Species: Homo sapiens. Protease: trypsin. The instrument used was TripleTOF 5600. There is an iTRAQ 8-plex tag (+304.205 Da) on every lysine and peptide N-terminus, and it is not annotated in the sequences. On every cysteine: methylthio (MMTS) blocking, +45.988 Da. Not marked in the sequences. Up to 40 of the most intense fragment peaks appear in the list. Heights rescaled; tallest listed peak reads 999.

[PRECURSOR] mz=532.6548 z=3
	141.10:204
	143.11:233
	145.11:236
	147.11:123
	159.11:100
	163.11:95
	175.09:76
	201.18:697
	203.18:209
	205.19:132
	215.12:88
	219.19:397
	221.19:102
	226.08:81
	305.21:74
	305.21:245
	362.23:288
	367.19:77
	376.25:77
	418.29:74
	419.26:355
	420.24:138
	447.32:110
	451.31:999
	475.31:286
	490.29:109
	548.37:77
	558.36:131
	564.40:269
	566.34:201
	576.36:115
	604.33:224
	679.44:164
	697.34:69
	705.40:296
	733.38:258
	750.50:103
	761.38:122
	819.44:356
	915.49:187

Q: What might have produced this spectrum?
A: NANELSVLK
ID confidence: 99%

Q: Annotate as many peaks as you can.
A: 451.31 (y(1)); 419.26 (b(1)); 564.40 (y(2)); 733.38 (b(4)); 305.21 (whole tag); 604.33 (b(3)); 915.49 (b(6)-H2O); 490.29 (b(2)); 750.50 (y(4))

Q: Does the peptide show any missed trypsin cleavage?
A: None present.

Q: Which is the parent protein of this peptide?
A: Epidermal growth factor receptor kinase substrate 8-like protein 2 (EPS8L2, Q9H6S3), residues 507 to 515.

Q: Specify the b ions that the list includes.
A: b1, b2, b3 and b4.